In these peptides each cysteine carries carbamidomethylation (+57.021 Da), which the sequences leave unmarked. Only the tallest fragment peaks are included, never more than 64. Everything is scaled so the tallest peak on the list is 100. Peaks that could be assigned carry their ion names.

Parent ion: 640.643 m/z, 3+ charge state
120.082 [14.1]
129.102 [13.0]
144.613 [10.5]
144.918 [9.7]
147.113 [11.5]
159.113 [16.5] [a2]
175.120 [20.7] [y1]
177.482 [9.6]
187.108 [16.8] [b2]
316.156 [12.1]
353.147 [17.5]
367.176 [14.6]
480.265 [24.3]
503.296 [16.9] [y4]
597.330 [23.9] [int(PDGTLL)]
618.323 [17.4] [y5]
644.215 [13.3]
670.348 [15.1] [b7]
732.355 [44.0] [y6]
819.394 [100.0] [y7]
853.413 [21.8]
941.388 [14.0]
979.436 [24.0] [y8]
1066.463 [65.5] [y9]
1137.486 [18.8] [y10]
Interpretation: VSPDGTLLASCSNDQTVR 0.99
Mods: only the fixed ones
Chemical formula: C77H130N24O31S
Calculated monoisotopic mass: 1918.9055 Da
Intensity explained: 67%
Backbone bonds with an ion: 10 of 17
Neutral mass: 1918.907 Da

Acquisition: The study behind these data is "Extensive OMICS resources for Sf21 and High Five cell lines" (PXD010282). The study covers Spodoptera frugiperda and Trichoplusia ni. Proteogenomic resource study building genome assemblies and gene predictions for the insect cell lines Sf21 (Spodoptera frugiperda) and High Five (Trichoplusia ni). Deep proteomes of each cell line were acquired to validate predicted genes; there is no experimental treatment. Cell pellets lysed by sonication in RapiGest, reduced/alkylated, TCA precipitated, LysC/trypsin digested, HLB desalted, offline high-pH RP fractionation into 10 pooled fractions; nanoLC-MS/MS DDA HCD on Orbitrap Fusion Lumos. Sample details: strain: High Five; material: cells; extract: tryptic peptides, high pH reversed-phase prefractionated; method: MaxQuant Andromeda peak list, HCD FTMS. Proteolysis was carried out with trypsin. Multiply charged fragments may be listed at their singly charged m/z, since the data were charge-deconvoluted.